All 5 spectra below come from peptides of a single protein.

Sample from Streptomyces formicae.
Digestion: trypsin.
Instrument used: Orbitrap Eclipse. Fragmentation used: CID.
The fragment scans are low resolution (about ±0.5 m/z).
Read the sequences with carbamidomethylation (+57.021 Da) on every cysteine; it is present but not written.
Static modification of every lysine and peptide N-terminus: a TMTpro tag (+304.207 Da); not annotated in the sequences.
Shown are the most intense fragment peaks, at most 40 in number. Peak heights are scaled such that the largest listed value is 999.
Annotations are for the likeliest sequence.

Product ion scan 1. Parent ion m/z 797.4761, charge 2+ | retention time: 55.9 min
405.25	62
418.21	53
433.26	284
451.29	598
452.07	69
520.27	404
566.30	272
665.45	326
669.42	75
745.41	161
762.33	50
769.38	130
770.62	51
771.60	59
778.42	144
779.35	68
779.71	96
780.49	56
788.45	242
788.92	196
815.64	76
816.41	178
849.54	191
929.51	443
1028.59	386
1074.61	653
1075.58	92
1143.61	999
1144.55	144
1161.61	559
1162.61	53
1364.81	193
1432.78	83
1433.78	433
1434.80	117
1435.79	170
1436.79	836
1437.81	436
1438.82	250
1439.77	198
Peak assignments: 1143.61 (b8), 1074.61 (y7), 451.29 (y1), 1161.61 (y8), 929.51 (b6), 520.27 (b2), 1028.59 (b7), 665.45 (y3), 433.26 (b1), 566.30 (y2), 849.54 (y5), 816.41 (b5), 745.41 (b4), 778.42 (y4), 1144.55 (b8+i), 1075.58 (y7+i), 779.35 (y4+i), 405.25 (a1), 1162.61 (y8+i)
Candidate peptides:
  QSPQAIVDK (confidence 99%)

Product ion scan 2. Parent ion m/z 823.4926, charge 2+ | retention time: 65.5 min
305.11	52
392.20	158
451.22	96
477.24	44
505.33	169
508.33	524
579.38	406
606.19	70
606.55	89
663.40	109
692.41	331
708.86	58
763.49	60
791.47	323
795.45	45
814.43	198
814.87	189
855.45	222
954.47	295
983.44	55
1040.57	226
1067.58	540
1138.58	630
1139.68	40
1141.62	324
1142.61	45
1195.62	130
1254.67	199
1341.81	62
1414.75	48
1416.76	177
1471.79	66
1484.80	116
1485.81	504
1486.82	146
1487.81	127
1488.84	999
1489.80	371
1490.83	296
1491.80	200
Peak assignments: 1138.58 (b8), 1067.58 (b7), 508.33 (y2), 579.38 (y3), 692.41 (y4), 1141.62 (y8), 791.47 (b5), 954.47 (b6), 1040.57 (y7), 855.45 (y5), 1254.67 (y9), 814.43 (prec-18^2), 505.33 (b2), 392.20 (b1), 1195.62 (b9), 663.40 (b4), 451.22 (y1), 606.19 (b3), 763.49 (a5), 983.44 (y6), 1142.61 (y8+i), 477.24 (a2), 1139.68 (b8+i)
Candidate peptides:
  SITGQYLAGK (confidence 99%)

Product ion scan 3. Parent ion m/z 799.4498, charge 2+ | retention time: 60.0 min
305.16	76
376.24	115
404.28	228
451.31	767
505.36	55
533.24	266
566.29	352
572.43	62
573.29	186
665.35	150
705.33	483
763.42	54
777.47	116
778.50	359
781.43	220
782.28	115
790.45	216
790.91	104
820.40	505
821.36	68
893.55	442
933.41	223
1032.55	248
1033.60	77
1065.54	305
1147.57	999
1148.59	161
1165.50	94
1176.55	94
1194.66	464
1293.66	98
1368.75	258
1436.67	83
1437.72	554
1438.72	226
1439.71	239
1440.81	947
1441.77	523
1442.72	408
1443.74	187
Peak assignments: 1147.57 (b8), 451.31 (y1), 820.40 (b5), 705.33 (b4), 1194.66 (y8), 893.55 (y5), 778.50 (y4), 566.29 (y2), 1065.54 (y7), 533.24 (b2 or y7^2), 1032.55 (b7), 404.28 (b1), 933.41 (b6), 790.45 (prec-18^2), 573.29 (b3-17), 1148.59 (b8+i), 665.35 (y3), 376.24 (a1), 1176.55 (y8-18), 1033.60 (b7+i), 821.36 (b5+i), 572.43 (b3-18), 505.36 (a2)
Candidate peptides:
  VEGDDLVDK (confidence 99%)

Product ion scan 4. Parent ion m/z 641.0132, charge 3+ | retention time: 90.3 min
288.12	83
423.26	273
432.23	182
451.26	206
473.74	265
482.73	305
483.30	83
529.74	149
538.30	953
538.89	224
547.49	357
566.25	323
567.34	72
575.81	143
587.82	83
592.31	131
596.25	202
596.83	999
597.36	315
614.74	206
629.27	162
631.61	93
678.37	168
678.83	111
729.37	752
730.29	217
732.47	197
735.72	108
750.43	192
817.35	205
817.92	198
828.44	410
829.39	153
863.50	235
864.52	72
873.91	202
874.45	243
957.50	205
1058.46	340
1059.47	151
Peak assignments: 596.83 (b9^2), 538.30 (b8-18^2), 729.37 (y5), 828.44 (y6), 547.49 (b8^2), 1058.46 (y8), 566.25 (y4), 482.73 (b7^2), 473.74 (b7-18^2), 874.45 (b13^2), 863.50 (b6), 730.29 (y5+i), 451.26 (y3), 817.35 (b12^2), 957.50 (y7), 732.47 (b5-18), 750.43 (b5), 678.37 (b10^2), 829.39 (y6+i), 1059.47 (y8+i), 529.74 (y8^2), 592.31 (b3), 288.12 (y2), 587.82 (b9-18^2), 864.52 (b6+i), 567.34 (y4+i)
Candidate peptides:
  STVGTITEVYDYLR (confidence 99%)

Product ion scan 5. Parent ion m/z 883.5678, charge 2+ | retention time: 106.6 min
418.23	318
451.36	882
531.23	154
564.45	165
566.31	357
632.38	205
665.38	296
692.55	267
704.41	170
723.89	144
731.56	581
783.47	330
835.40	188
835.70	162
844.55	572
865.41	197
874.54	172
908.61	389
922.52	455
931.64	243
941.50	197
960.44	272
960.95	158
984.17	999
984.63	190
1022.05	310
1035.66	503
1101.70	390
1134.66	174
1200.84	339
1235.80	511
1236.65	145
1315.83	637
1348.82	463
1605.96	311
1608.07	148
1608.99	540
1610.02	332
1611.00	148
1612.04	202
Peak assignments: 451.36 (y1), 1315.83 (b10), 731.56 (b4), 844.55 (b5), 1235.80 (y9), 1035.66 (y7), 1348.82 (y10), 922.52 (y6), 1101.70 (b8), 566.31 (y2), 1200.84 (b9), 418.23 (b1 or y5^2), 665.38 (y3), 931.64 (b6), 632.38 (b3), 835.40 (y5), 1134.66 (y8), 874.54 (prec-18^2), 531.23 (b2), 1236.65 (y9+i)
Candidate peptides:
  LITVLSGLVDK (confidence 99%)

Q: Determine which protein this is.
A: UvrABC system protein A (uvrA, A0A291Q5X3).

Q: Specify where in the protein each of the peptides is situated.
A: STVGTITEVYDYLR (97-110), QSPQAIVDK (131-139), SITGQYLAGK (591-600), VEGDDLVDK (680-688), LITVLSGLVDK (875-885).

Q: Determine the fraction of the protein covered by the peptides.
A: 53 of 1030 residues; coverage 5%.